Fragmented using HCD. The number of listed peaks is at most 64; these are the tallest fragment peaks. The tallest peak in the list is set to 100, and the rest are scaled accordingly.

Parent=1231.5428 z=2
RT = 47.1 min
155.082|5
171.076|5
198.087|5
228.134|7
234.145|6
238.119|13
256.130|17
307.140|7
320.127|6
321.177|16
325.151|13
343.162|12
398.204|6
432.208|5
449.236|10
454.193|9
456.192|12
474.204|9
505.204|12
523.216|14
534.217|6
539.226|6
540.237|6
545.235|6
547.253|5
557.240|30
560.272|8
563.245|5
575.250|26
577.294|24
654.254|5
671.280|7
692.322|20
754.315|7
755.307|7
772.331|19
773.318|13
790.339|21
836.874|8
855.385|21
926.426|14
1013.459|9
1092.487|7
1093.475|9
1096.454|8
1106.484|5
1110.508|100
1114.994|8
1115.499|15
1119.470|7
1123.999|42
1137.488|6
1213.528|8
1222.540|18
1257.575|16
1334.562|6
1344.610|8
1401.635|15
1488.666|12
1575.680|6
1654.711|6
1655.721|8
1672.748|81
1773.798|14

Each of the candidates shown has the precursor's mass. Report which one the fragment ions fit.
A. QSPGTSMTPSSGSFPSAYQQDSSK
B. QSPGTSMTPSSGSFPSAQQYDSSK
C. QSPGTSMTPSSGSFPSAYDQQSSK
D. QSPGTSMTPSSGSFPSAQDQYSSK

The answer is C.

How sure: 0.99
Marked peaks: [(155.082, "int PG"), (198.087, "b2-H2O"), (234.145, "y2"), (238.119, "int PGT-H2O"), (256.130, "int PGT"), (320.127, "int TSM"), (321.177, "y3"), (343.162, "int SPGT"), (432.208, "y4-NH3"), (449.236, "y4"), (454.193, "b5-NH3"), (474.204, "int PGTSM"), (534.217, "int PSAYD"), (540.237, "b6-H2O"), (560.272, "y5-NH3"), (563.245, "int PSSGSF"), (575.250, "int PGTSMT"), (577.294, "y5"), (671.280, "b7-H2O"), (692.322, "y6"), (772.331, "b8-H2O"), (773.318, "b8-NH3"), (790.339, "b8"), (836.874, "y16++"), (855.385, "y7"), (926.426, "y8"), (1013.459, "y9"), (1092.487, "y10-H2O"), (1093.475, "y10-NH3"), (1110.508, "y10"), (1114.994, "y22-H2O++"), (1115.499, "y22-H2O++ isotope"), (1123.999, "y22++"), (1222.540, "prec-H2O++"), (1257.575, "y11"), (1334.562, "b14-H2O"), (1344.610, "y12"), (1401.635, "y13"), (1488.666, "y14"), (1575.680, "y15"), (1655.721, "y16-NH3"), (1672.748, "y16"), (1773.798, "y17")]